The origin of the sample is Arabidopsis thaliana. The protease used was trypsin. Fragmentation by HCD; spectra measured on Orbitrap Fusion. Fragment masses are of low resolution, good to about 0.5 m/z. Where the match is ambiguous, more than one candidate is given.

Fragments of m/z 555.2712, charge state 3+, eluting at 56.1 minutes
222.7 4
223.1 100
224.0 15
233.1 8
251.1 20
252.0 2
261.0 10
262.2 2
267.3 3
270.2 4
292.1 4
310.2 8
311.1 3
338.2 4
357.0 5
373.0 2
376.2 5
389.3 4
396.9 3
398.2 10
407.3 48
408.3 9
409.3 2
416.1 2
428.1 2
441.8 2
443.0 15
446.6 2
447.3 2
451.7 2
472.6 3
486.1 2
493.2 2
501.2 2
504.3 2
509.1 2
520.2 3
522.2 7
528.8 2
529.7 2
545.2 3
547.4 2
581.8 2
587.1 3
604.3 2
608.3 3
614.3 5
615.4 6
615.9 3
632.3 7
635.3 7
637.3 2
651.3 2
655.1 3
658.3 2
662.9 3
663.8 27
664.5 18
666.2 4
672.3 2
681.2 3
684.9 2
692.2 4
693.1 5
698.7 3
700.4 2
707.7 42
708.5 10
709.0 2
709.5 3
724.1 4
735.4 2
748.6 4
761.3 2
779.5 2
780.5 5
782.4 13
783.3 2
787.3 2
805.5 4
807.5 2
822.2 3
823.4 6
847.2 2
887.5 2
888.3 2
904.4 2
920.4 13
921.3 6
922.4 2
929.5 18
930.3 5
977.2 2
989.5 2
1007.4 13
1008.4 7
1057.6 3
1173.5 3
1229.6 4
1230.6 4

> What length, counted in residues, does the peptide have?
Residues: 14.

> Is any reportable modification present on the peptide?
None to report.

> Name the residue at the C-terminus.
That is lysine (K).

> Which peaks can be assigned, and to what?
y3 407.3 | y4 522.2 | y5 635.3 | y6 782.4 | y7 929.5 | y8 1057.6 | y10 1229.6 | y10 2+ 615.4 | y11 2+ 663.8 | y11 3+ 443.0 | y12 2+ 707.7 | b2 251.1 | b3 338.2 | b7 735.4 | b8 2+ 441.8 | b2-H2O 233.1 | a2 223.1 | y3 13C 408.3 | y6 13C 783.3 | y7 13C 930.3

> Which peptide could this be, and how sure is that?
SYSPGDKFFIDPYK
How sure: confident, 99%